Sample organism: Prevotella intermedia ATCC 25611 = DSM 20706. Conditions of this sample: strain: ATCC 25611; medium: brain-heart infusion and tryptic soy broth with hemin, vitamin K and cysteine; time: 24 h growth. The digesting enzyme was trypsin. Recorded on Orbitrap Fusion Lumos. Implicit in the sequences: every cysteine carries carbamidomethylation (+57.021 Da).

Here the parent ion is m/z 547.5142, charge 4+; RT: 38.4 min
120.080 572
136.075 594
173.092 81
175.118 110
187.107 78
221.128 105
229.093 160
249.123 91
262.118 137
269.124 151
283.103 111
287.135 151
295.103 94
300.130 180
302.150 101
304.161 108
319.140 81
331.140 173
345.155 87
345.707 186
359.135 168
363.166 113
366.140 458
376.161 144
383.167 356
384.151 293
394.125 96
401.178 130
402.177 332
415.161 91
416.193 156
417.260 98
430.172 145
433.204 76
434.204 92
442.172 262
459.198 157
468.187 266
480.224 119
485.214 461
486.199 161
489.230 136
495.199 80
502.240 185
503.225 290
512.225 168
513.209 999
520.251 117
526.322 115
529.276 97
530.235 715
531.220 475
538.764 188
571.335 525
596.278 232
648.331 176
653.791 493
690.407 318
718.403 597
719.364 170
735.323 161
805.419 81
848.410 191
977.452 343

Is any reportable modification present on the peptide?
No, none.

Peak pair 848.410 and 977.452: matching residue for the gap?
The distance between the peaks is 129.042, which fits the residue mass of glutamate (E), 129.043.

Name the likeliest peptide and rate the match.
IRFPGFYDDVEEASKEER (firm, 99%)

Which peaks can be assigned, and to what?
175.118 y1, 304.161 y2, 433.204 y3, 648.331 y5, 719.364 y6, 848.410 y7, 977.452 y8, 489.230 y8++, 538.764 y9++, 596.278 y10++, 653.791 y11++, 735.323 y12++, 417.260 b3, 571.335 b5, 718.403 b6, 287.135 y2-NH3, 416.193 y7-NH3++, 480.224 y8-H2O++, 690.407 a6, 302.150 int. FPG, 394.125 int. YDD, 120.080 immonium F, 136.075 immonium Y

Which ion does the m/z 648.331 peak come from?
The m/z 648.331 peak is y5, meaning the last 5 residues (SKEER), charge 1+.

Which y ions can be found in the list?
y1, y2, y3, y5, y6, y7, y8, y9, y10, y11 and y12.

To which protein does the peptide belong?
M20/M25/M40 family peptidase (PIOMA14_I_1925, A0A0T7AN73), residues 241 to 258 (other genes whose proteins hold it: 6).